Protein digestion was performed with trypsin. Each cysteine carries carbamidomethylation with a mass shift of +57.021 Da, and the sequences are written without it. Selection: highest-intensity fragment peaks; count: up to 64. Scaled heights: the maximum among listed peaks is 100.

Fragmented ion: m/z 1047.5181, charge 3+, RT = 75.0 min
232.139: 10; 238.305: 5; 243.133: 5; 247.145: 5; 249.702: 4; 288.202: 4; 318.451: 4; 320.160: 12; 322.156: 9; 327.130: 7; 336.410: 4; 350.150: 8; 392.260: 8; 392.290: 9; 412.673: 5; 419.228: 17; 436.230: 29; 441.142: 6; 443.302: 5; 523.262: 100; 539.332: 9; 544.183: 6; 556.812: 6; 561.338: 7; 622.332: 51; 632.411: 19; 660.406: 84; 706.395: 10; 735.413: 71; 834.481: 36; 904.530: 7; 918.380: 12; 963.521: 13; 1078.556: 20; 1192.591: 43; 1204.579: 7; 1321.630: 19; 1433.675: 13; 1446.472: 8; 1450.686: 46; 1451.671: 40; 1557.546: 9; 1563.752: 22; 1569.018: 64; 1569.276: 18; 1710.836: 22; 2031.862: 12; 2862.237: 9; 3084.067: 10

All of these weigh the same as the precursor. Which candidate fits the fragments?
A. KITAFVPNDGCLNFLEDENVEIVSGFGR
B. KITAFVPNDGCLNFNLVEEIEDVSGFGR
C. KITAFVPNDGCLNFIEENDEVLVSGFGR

Chosen: C (KITAFVPNDGCLNFIEENDEVLVSGFGR).

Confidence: 99%
Assigned peaks: 232.14 (y2); 243.13 (IE internal); 247.15 (FV internal); 320.16 (TAF internal); 327.13 (PND internal); 419.23 (TAFV internal); 436.23 (y4); 523.26 (y5); 544.18 (PNDGC internal); 561.34 (b5); 622.33 (y6); 632.41 (a6); 660.41 (b6); 735.41 (y7); 834.48 (y8); 963.52 (y9); 1078.56 (y10); 1192.59 (y11); 1321.63 (y12); 1450.69 (y13); 1563.75 (y14); 1710.84 (y15)